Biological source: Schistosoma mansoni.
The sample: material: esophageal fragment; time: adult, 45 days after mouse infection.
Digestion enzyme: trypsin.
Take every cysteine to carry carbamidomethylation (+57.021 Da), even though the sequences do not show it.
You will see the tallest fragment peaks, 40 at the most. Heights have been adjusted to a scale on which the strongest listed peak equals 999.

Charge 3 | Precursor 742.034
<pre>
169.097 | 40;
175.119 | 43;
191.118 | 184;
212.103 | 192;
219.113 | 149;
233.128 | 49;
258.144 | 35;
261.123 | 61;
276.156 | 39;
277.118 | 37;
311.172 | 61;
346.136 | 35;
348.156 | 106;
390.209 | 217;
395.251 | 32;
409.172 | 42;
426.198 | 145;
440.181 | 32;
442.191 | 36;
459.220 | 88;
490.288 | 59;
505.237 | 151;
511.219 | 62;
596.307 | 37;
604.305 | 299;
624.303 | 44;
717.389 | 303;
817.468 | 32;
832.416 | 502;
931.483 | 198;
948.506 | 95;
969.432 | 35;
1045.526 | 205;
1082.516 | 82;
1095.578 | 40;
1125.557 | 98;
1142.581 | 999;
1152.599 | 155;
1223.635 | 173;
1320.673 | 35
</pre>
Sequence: AFEYLSSGNIPNVDIVDQSR
Confidence: 99%
Mods: none
Theoretical neutral mass: 2223.0808 Da
Share of listed intensity explained: 81%
From protein: UV excision repair protein RAD23 (Rad23, A9CBJ4)
Protein positions: 184-203
Order taken from the database: A1-F2, S6-N9, Q18-S19
Fragment annotation: y1 = 175.119 | a2 = 191.118 | internal PN = 212.103 | b2 = 219.113 | internal FE = 277.118 | internal PNV = 311.172 | internal SSGN = 346.136 | b3 = 348.156 | y3 = 390.209 | internal PNVD = 426.198 | internal FEY = 440.181 | y4 = 505.237 | b4 = 511.219 | a5 = 596.307 | y5 = 604.305 | b5 = 624.303 | y6 = 717.389 | y7 = 832.416 | y8 = 931.483 | b9 = 969.432 | y9 = 1045.526 | b10 = 1082.516 | y10-NH3 = 1125.557 | y10 = 1142.581